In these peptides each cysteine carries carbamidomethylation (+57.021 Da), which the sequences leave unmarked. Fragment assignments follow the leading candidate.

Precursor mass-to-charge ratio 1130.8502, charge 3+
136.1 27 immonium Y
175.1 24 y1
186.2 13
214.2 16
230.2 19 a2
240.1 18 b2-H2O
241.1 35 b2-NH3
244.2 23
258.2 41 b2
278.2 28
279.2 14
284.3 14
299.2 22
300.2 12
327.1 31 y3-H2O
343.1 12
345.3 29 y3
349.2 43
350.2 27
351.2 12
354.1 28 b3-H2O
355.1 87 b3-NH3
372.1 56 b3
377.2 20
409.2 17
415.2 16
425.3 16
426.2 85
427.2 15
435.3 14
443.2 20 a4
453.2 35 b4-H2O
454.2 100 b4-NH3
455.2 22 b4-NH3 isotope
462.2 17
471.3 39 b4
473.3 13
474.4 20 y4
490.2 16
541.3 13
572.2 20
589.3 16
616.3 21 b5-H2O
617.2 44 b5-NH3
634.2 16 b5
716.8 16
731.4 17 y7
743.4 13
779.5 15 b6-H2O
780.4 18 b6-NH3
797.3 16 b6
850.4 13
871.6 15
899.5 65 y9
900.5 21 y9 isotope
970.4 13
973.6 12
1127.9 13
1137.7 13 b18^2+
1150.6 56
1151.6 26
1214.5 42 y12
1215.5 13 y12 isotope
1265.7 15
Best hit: QENVYYYITTLNENYHMPAM(+15.99)PAGAEEGIR
Reliability: high
Monoisotopic mass: 3389.5333 Da; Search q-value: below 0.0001; Residues whose order the peaks leave open: Q1-E2, Y7-M17, A19-M20, P21-A22, G23-E25, G27-I28

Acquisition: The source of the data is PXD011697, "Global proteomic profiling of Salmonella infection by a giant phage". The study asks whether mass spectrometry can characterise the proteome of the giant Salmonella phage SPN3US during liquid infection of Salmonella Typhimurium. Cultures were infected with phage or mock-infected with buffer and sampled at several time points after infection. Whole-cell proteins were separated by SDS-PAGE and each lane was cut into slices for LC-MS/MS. Experimental condition: organism: Salmonella enterica serovar Typhimurium; material: cells; medium: M9CA medium with glucose. Peptides were generated by digestion with trypsin. Source instrument: Orbitrap Fusion Lumos. Expect fragment mass errors of up to 0.5 m/z.